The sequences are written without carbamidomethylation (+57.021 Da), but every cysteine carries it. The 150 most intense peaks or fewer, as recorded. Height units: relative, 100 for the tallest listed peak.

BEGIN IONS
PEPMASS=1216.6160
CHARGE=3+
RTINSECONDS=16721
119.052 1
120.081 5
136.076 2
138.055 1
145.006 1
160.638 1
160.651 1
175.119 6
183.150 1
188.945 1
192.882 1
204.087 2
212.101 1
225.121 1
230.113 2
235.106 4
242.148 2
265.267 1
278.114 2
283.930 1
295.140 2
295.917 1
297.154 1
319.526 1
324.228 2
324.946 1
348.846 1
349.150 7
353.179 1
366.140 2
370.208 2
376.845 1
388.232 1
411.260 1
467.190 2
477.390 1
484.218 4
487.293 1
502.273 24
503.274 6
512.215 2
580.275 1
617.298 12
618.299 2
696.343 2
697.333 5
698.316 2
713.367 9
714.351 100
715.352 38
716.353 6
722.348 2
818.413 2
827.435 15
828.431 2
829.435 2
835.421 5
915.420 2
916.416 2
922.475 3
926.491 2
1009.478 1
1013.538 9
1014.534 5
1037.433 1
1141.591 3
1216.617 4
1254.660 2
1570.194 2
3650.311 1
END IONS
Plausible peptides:
1. SFNYPLLSSPGDQFEIQLTQQLQSVIPN[Deamidated]NNVR | fairly high
Chemical formula: C162H251N43O53
Calculated mass: 3646.8267 Da
Precursor mass error: -0.2 ppm
Intensity explained: 85%
Bonds covered: 16 of 31
Organism: Homo sapiens
Residues whose order the peaks leave open: S1-F2, P5-L6, S9-Q21, N30-V31
Fragment annotation: F immonium = 120.081, Y immonium = 136.076, y(1)+ = 175.119, int(TQ-H2O) = 212.101, int(TQ) = 230.113, b(2)+ = 235.106, int(IQ) = 242.148, int(NY) = 278.114, int(PLL) = 324.228, b(3)+ = 349.150, int(QQL) = 370.208, y(3)+ = 388.232, int(PLLS) = 411.260, a(4)+ = 484.218, int(YPLL) = 487.293, y(4)+ = 502.273, y(4)+ M+1 = 503.274, b(4)+ = 512.215, y(5)+ = 617.298, y(5)+ M+1 = 618.299, y(6)-NH3+ = 697.333, y(6)+ = 714.351, y(6)+ M+1 = 715.352, y(6)+ M+2 = 716.353, b(6)+ = 722.348, b(7)-NH3+ = 818.413, y(7)+ = 827.435, y(7)+ M+1 = 828.431, y(7)+ M+2 = 829.435, b(7)+ = 835.421, b(8)+ = 922.475, y(8)+ = 926.491, y(9)+ = 1013.538, y(9)+ M+1 = 1014.534, y(10)+ = 1141.591, precursor+++ = 1216.617, y(11)+ = 1254.660

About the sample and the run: The sample is from Homo sapiens. The sample: material: ejaculated spermatozoa. Peptides were generated by digestion with trypsin. Peptide fragmentation: HCD.